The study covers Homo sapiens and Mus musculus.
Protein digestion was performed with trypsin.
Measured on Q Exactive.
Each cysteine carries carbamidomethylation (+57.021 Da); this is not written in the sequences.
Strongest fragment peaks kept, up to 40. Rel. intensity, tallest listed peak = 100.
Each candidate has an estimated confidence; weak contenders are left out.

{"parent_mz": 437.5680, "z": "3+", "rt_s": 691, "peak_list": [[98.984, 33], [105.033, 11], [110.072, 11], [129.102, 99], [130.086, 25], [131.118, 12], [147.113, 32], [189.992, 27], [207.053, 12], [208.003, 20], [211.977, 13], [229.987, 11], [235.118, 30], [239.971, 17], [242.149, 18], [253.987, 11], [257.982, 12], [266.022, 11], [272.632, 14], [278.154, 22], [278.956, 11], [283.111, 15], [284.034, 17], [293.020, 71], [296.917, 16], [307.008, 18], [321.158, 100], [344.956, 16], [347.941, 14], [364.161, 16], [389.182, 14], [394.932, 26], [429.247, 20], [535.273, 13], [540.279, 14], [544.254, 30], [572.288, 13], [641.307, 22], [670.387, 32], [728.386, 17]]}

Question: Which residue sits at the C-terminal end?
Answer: The residue is lysine (K).

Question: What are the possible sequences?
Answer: {"IQKKGDPHEMK": 0.99}

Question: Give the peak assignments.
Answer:
* 110.072 = immonium H
* 129.102 = y1-H2O
* 130.086 = y1-NH3
* 147.113 = y1
* 242.149 = b2
* 272.632 = y4^2+
* 278.154 = y2
* 321.158 = y5^2+
* 364.161 = internal-PHE
* 389.182 = y3-H2O
* 429.247 = internal-KKGD
* 535.273 = y9^2+
* 544.254 = y4
* 641.307 = y5
* 670.387 = b6

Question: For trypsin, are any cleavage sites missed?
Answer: 2, on the C-terminal side of K3 and K4.

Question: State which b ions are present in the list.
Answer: b2 and b6.